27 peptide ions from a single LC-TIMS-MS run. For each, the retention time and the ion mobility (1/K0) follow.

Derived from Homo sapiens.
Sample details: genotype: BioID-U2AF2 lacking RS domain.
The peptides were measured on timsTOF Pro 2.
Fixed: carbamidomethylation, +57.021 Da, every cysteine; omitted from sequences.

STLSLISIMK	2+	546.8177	79.0	0.912
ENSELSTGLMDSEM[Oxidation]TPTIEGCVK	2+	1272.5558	71.7	1.313
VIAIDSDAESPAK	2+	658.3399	46.8	0.965
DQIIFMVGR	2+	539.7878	73.0	0.879
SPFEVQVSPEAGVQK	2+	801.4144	60.8	1.062
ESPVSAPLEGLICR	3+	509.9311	78.2	0.851
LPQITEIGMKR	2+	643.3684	76.8	0.951
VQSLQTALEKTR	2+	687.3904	59.5	1.012
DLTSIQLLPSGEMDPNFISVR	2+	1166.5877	100.0	1.273
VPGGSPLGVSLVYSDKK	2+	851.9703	62.2	1.201
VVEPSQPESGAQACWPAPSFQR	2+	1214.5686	67.3	1.268
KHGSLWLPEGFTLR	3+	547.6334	71.1	0.828
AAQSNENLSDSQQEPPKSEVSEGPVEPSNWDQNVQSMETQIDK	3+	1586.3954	74.5	1.277
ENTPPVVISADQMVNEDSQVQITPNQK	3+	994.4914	79.2	1.039
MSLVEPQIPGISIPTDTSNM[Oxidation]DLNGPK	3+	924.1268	90.3	1.060
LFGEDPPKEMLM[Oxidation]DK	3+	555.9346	57.1	0.845
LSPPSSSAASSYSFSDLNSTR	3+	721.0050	64.6	1.004
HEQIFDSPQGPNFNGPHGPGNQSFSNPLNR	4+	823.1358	66.8	0.930
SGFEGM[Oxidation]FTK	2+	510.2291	43.3	0.863
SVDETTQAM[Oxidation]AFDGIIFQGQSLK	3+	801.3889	84.6	1.085
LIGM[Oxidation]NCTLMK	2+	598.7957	70.3	0.937
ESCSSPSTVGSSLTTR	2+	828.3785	41.7	1.079
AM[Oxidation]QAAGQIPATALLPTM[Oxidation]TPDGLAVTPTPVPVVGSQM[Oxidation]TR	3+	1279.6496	95.0	1.213
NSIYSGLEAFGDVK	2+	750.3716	76.5	1.034
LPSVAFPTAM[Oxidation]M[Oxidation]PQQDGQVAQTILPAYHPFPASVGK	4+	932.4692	88.6	1.125
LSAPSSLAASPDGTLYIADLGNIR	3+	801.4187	90.9	1.068
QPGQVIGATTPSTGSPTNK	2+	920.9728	42.9	1.120